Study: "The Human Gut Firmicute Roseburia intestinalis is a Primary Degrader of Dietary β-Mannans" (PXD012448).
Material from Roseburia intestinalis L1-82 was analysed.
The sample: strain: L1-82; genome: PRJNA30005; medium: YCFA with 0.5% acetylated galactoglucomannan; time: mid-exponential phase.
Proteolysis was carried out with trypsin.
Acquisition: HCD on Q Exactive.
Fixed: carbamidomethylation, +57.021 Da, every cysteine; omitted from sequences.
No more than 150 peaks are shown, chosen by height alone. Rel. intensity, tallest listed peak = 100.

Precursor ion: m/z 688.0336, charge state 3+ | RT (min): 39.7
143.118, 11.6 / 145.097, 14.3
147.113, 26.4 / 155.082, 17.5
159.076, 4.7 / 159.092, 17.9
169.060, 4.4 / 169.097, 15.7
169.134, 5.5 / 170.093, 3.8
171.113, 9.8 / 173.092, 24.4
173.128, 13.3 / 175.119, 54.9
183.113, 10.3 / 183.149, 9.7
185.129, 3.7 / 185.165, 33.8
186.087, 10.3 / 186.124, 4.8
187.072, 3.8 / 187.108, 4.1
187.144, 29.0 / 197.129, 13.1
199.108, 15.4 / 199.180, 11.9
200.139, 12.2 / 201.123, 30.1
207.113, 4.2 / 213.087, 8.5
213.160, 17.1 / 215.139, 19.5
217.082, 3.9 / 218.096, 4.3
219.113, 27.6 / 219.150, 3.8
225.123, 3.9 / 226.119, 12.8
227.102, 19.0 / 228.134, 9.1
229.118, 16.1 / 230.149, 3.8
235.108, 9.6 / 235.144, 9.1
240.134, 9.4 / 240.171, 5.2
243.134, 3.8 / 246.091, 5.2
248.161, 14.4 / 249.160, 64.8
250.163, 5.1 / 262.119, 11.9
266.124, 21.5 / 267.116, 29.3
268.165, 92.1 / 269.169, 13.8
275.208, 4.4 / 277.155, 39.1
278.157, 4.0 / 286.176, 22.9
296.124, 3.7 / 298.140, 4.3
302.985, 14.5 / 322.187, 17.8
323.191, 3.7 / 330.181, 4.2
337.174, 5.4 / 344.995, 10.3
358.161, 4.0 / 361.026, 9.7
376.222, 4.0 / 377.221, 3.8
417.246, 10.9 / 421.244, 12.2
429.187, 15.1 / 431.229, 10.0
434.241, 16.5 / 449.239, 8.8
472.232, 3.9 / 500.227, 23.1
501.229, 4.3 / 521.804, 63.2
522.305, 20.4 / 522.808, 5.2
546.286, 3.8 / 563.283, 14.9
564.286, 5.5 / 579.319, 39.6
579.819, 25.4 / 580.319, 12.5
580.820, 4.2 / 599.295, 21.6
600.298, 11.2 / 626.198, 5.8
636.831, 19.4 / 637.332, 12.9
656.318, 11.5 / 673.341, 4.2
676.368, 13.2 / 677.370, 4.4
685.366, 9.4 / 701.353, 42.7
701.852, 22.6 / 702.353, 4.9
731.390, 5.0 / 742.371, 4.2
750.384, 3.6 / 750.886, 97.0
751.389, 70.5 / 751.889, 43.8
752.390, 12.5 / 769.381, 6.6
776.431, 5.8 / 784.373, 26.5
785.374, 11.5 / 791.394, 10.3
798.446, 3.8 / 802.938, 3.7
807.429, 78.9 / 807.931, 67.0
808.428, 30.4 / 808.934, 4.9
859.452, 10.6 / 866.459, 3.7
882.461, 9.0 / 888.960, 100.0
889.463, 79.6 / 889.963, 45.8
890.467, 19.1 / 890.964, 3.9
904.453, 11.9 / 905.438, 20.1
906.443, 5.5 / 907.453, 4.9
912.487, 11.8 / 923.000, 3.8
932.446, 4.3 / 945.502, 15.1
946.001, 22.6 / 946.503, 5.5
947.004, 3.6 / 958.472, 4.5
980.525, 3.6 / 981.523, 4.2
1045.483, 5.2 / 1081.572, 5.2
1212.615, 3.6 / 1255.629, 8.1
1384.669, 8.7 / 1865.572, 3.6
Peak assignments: {"175.12": "y1", "417.25": "y3", "546.29": "y4", "521.80": "y8^2", "579.32": "y9^2", "636.83": "y10^2", "701.35": "y11^2", "750.89": "y12^2", "807.43": "y13^2", "888.96": "y14^2", "945.50": "y15^2", "173.09": "b2", "286.18": "b3", "449.24": "b4", "685.37": "y5-NH3", "798.45": "y6-NH3", "912.49": "y7-NH3", "1255.63": "y10-NH3", "1384.67": "y11-NH3", "742.37": "y12-NH3^2", "155.08": "b2-H2O", "268.17": "b3-H2O", "431.23": "b4-H2O", "750.38": "b13-NH3^2", "145.10": "a2", "421.24": "a4", "185.17": "IV-CO internal", "187.14": "TI-CO internal", "197.13": "TI-H2O internal", "200.14": "IN-CO internal", "201.12": "VE-CO internal", "213.16": "IV internal", "215.14": "TI internal", "225.12": "EI-H2O internal", "228.13": "IN internal", "229.12": "VE internal", "243.13": "EI internal", "249.16": "IY-CO internal", "277.16": "IY internal", "376.22": "YIV internal", "250.16": "IY-CO internal+i", "269.17": "b3-H2O+i", "278.16": "IY internal+i", "522.31": "y8^2+i", "522.81": "y8^2+2i", "579.82": "y9^2+i", "580.32": "y9^2+2i", "580.82": "y9^2+3i", "637.33": "y10^2+i", "701.85": "y11^2+i", "702.35": "y11^2+2i", "751.39": "y12^2+i", "751.89": "y12^2+2i", "752.39": "y12^2+3i", "807.93": "y13^2+i", "808.43": "y13^2+2i", "808.93": "y13^2+3i", "889.46": "y14^2+i", "889.96": "y14^2+2i", "890.47": "y14^2+3i", "946.00": "y15^2+i", "946.50": "y15^2+2i", "947.00": "y15^2+3i"}
Candidates, best first: {"ATIYIVEDDINIREIER": 0.99}
Formula: C90H148N24O31
Monoisotopic mass: 2061.0742 Da
Mass error: +2.3 ppm
Cleavages seen: 11 of 16
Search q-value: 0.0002
Protein: Stage 0 sporulation protein A homolog (regX3_1, C7GAU2)
Species: Roseburia intestinalis
Stretches of unproven order: A1-T2, I10-R13, I15-E16